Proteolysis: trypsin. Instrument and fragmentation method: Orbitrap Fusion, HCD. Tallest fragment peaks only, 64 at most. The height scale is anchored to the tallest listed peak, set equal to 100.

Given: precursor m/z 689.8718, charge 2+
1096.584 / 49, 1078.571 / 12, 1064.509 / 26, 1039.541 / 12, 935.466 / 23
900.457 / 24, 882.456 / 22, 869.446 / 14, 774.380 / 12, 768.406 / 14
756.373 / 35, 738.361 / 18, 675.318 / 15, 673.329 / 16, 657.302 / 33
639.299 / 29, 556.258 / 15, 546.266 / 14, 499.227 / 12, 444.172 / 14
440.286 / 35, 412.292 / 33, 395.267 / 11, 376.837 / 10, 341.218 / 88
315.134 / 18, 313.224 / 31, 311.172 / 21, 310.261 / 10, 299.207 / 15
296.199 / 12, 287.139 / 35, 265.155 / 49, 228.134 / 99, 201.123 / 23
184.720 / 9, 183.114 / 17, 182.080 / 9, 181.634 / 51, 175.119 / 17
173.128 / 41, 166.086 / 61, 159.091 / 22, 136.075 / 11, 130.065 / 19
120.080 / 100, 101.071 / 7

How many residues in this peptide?
Its length is 15 residues.

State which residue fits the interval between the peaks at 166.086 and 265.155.
Here the gap is 99.069, a match for valine (V) with its residue mass of 99.068.

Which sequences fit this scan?
AGVLVGTGMGGLTVF
Assignment confidence: 0.99

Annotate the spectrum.
a2 at 101.07 | immonium F at 120.08 | y1 at 166.09 | internal-TV-CO at 173.13 | internal-TV-H2O at 183.11 | internal-TV at 201.12 | b3 at 228.13 | y2 at 265.16 | a4 at 313.22 | b4 at 341.22 | a5 at 412.29 | b5 at 440.29 | b9-H2O at 768.41 | b11 at 900.46 | b13-H2O at 1096.58